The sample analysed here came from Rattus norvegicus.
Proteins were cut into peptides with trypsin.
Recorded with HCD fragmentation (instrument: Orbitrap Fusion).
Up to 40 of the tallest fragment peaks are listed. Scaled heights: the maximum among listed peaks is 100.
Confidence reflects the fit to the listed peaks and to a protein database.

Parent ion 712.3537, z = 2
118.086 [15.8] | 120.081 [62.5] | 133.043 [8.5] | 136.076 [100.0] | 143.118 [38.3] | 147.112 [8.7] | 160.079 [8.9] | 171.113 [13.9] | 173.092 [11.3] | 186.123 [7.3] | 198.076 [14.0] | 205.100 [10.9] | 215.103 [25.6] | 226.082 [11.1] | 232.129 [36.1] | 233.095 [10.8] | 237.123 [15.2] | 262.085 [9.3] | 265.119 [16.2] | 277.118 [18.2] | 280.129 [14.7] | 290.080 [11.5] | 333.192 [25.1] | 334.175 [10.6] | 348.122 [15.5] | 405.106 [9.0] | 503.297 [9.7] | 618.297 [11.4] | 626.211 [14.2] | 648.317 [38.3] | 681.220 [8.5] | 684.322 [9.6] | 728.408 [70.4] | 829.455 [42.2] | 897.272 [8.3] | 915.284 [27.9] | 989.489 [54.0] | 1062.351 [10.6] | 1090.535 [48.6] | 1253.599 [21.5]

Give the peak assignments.
m/z 136.076: Imm-Y
m/z 728.408: y6
m/z 989.489: y8
m/z 1090.535: y9
m/z 829.455: y7
m/z 143.118: a2
m/z 333.192: y2
m/z 1253.599: y10
m/z 265.119: internal YT
m/z 237.123: internal YT-28
m/z 171.113: b2
m/z 618.297: y10-18^2
m/z 334.175: b3
m/z 503.297: y4
m/z 262.085: internal TC[Carbamidomethyl]
m/z 147.112: y1
m/z 133.043: Imm-C(cam)

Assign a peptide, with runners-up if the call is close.
1. GIYTC[Carbamidomethyl]TPQGIWK - 0.99
Probably co-isolated: MTDYDC[Carbamidomethyl]EFENV (2+, m/z 711.76): y1 118.086, y2 232.129, b2 233.095, b3 348.122, b5 626.211, b7 915.284, b8 1062.351